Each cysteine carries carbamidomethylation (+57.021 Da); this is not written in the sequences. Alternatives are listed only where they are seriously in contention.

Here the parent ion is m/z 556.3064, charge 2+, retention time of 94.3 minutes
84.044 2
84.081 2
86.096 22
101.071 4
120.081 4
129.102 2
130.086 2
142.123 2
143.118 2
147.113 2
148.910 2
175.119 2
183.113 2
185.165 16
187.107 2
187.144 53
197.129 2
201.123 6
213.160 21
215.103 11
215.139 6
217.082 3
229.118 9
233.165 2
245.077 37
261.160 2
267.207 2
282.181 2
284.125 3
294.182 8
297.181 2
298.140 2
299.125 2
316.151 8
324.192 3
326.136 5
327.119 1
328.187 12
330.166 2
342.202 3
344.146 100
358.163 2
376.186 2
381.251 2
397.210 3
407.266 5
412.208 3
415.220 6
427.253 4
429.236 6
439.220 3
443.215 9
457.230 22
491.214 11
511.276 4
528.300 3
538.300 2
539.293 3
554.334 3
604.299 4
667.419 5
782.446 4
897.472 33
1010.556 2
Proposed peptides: {"TIDDLFIFK": "99%"}
Intensity explained: 57% | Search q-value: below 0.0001 | Source protein: non-specific serine/threonine protein kinase (CDPK6, S8EQY1) | Position in protein: 1032-1040 | Order taken from the database: none
Peak identities: 84.081 imm. K-NH3 | 86.096 imm. L/I | 120.081 imm. F | 129.102 y1-H2O | 130.086 y1-NH3 | 147.113 y1 | 187.144 a2 | 197.129 b2-H2O | 215.139 b2 | 294.182 y2 | 330.166 b3 | 344.146 int IDD | 376.186 int DLF | 407.266 y3 | 457.230 int IDDL | 491.214 int DDLF | 554.334 y4 | 667.419 y5 | 782.446 y6 | 897.472 y7 | 1010.556 y8

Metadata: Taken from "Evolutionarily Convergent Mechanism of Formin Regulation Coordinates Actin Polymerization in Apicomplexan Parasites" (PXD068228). Sample from Toxoplasma gondii ME49. Proteins were cut into peptides with trypsin. The instrument used was Orbitrap Eclipse.